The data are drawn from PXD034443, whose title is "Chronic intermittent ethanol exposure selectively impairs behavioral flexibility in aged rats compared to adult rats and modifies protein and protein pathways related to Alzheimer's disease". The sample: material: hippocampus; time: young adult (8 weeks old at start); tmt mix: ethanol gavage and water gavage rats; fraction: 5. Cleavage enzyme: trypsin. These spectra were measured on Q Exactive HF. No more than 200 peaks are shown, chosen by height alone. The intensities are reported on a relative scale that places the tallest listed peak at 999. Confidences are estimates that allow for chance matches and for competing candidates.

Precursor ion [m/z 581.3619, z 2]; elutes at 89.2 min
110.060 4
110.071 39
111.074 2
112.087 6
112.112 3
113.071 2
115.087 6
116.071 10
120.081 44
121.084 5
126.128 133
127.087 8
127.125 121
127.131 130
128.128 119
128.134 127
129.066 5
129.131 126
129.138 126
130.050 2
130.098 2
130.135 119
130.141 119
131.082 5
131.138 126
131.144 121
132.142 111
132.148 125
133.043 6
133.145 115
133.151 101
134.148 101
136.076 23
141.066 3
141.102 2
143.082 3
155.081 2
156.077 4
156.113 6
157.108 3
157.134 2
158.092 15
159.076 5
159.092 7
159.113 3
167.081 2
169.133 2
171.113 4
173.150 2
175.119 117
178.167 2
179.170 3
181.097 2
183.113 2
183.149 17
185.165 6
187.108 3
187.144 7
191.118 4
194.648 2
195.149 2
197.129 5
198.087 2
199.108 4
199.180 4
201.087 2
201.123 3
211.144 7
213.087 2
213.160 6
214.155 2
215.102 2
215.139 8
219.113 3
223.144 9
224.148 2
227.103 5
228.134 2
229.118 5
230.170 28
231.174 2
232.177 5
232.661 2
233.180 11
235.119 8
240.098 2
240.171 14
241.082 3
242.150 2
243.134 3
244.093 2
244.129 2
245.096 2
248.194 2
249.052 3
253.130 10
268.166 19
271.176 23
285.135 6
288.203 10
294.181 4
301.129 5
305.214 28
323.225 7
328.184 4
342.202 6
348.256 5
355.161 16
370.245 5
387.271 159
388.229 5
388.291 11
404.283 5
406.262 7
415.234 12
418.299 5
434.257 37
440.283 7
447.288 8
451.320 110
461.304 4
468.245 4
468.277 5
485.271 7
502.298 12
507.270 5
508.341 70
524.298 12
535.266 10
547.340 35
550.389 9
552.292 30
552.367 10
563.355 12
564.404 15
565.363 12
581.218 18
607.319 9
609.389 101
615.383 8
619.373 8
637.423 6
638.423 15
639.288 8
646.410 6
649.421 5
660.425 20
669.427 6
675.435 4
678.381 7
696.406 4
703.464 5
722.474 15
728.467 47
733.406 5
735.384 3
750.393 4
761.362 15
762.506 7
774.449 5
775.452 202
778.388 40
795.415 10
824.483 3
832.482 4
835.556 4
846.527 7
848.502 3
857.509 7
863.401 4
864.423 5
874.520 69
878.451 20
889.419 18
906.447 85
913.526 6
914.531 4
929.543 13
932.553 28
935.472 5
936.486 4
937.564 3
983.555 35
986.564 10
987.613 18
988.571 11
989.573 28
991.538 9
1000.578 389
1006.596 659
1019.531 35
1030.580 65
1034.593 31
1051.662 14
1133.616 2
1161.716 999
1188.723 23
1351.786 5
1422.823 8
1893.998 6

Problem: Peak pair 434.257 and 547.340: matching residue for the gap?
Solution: Taking the difference yields 113.083, in agreement with leucine or isoleucine (L/I), residue mass 113.084.

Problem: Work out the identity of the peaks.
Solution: [(175.119, "y1 +R"), (288.203, "y2 +L"), (387.271, "y3 +V"), (502.298, "y4 +D"), (615.383, "y5 +L"), (728.467, "y6 +L"), (434.257, "b1 +[+304.2071]-E"), (547.340, "b2 +L"), (660.425, "b3 +L"), (775.452, "b4 +D"), (874.520, "b5 +V"), (987.613, "b6 +L"), (157.108, "y1-H2O"), (158.092, "y1-NH3"), (271.176, "y2-NH3"), (370.245, "y3-NH3"), (485.271, "y4-NH3"), (406.262, "a1"), (846.527, "a5"), (1161.716, "precursor"), (112.087, "R-NH3 immonium"), (305.214, "intact tag"), (126.128, "reporter"), (127.125, "reporter"), (127.131, "reporter"), (128.128, "reporter"), (128.134, "reporter"), (129.131, "reporter"), (129.138, "reporter"), (130.135, "reporter"), (130.141, "reporter"), (131.138, "reporter"), (131.144, "reporter"), (132.142, "reporter"), (132.148, "reporter"), (133.145, "reporter"), (133.151, "reporter"), (134.148, "reporter")]

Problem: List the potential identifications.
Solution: [+304.2071]-ELLDVLR, probability 0.99

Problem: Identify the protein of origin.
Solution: Mitogen-activated protein kinase kinase kinase 4 (Map3k4, A0A8I5ZUS1), residues 831 to 837.

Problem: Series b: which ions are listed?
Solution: b1, b2, b3, b4, b5 and b6.